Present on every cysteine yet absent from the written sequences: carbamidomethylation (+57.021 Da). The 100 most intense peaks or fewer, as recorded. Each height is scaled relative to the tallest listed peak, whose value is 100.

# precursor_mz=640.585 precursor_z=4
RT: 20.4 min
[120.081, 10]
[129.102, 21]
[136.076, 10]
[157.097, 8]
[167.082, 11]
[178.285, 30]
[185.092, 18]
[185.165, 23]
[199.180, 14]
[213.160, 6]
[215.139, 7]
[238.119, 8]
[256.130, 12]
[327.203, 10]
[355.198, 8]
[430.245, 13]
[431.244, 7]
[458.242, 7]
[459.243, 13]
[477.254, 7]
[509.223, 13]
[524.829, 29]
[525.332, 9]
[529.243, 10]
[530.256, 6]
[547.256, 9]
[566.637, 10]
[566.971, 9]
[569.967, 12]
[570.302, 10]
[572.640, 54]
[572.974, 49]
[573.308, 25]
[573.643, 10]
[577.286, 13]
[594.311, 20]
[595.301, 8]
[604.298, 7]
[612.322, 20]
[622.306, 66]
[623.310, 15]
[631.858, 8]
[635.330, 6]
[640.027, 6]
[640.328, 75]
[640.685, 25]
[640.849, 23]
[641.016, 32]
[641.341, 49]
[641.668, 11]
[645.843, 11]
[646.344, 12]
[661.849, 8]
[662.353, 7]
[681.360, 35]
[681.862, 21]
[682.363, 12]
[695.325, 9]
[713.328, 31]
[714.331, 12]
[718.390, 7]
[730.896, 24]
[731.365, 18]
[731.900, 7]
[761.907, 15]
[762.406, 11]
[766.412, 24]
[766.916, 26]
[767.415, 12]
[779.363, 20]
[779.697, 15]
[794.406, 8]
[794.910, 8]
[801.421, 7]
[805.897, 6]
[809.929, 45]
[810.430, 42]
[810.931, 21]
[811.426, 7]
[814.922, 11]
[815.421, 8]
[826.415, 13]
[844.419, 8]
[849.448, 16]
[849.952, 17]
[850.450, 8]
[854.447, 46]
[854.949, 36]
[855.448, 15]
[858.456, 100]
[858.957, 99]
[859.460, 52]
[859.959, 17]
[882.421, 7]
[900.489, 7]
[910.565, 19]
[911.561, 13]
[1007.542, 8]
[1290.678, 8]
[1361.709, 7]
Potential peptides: {"LGMTGSPSLPSAVACGYPVRKPWK": "90%"}
Modifications: only the fixed ones
Chemical formula: C115H183N31O31S2
Explained intensity: 51%
Bond coverage: 9 of 23
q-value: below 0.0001
Protein: Predicted gene, 56924 (Gm56924, A0A8V5KY98)
Protein positions: 88-111
Organism: Mus musculus
Measured neutral mass: 2558.311 Da
Order taken from the database: L1-S6, P7-L9, C15-Y17, P18-K21, P22-K24
Interpreted peaks:
| m/z | ion |
|---|---|
| 858.456 | y15++ |
| 858.957 | y15++ isotope |
| 572.640 | y15+++ |
| 859.460 | y15++ 2nd isotope |
| 572.974 | y15+++ isotope |
| 809.929 | y14++ |
| 810.430 | y14++ isotope |
| 681.360 | y11++ |
| 713.328 | b8-H2O+ |
| 766.916 | y13++ isotope |
| 573.308 | y15+++ 2nd isotope |
| 730.896 | y12++ |
| 766.412 | y13++ |
| 810.931 | y14++ 2nd isotope |
| 681.862 | y11++ isotope |
| 129.102 | y1-H2O+ |
| 910.565 | y7+ |
| 859.959 | y15++ 3rd isotope |
| 849.952 | y15-H2O++ isotope |
| 849.448 | y15-H2O++ |
| 430.245 | y3+ |
| 826.415 | b9-H2O+ |
| 911.561 | y7+ isotope |
| 767.415 | y13++ 2nd isotope |
| 714.331 | b8-H2O+ isotope |
| 646.344 | y10++ isotope |
| 256.130 | int PSA |
| 682.363 | y11++ 2nd isotope |
| 645.843 | y10++ |
| 573.643 | y15+++ 3rd isotope |
| 136.076 | immonium Y |
| 529.243 | b6-H2O+ |
| 547.256 | b6+ |
| 355.198 | int PSAV |
| 238.119 | int PSA-H2O |
| 844.419 | b9+ |
| 850.450 | y15-H2O++ 2nd isotope |
| 1290.678 | y10+ |
| 431.244 | y3+ isotope |
| 811.426 | y14++ 3rd isotope |
| 1361.709 | y11+ |
| 801.421 | y14-NH3++ |

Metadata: Taxon: Mus musculus. Conditions of this sample: material: chromatoid body from testis; genotype: control (Smg6 floxed, Ngn3-Cre negative); extract: DDX4 immunoprecipitation (chromatoid body isolation). Proteins were cut into peptides with trypsin. Acquired on LTQ Orbitrap Elite with HCD.